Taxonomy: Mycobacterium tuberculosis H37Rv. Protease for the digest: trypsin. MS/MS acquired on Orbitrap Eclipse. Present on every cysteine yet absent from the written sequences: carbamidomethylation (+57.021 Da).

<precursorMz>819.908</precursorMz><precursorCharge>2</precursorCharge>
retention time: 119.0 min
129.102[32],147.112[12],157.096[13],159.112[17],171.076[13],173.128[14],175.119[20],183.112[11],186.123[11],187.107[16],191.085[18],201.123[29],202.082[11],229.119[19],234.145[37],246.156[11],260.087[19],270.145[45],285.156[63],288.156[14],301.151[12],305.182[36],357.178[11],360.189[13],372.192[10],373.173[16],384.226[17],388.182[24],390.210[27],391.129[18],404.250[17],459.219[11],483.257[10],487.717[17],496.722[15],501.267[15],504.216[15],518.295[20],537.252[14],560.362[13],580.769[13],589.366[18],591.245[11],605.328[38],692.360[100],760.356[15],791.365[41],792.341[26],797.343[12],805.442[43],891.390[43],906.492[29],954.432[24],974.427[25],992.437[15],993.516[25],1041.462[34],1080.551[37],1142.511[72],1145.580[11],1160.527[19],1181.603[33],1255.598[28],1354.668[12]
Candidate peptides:
* GVQVITSYGASADQSR: 99%
Modifications: none | Elemental formula: C68H111N21O26 | Bonds covered: 9 of 15 | Protein's organism: Mycobacterium tuberculosis | Observed mass: 1637.801 Da | Order not fixed by the main ion series: G1-V2, G9-D13, Q14-S15
Peak annotations:
1142.511  y11
285.156  b3
791.365  y8
1041.462  y10
129.102  a2
1255.598  y12
390.210  y3
954.432  y9
175.119  y1
384.226  b4
157.096  b2
1354.668  y13
Likely also present: MSGDLSSNVTVSVTSSTISSNVASK, charge 3, m/z 820.07; its peaks: y1 147.112, y2 234.145, y3 305.182, b4 391.129, y4 404.250, b5 504.216, y5 518.295, b6 591.245, y6 605.328, y7 692.360, y8 805.442, b9 891.390, y9 906.492, b10 992.437, y11 1080.551, y12 1181.603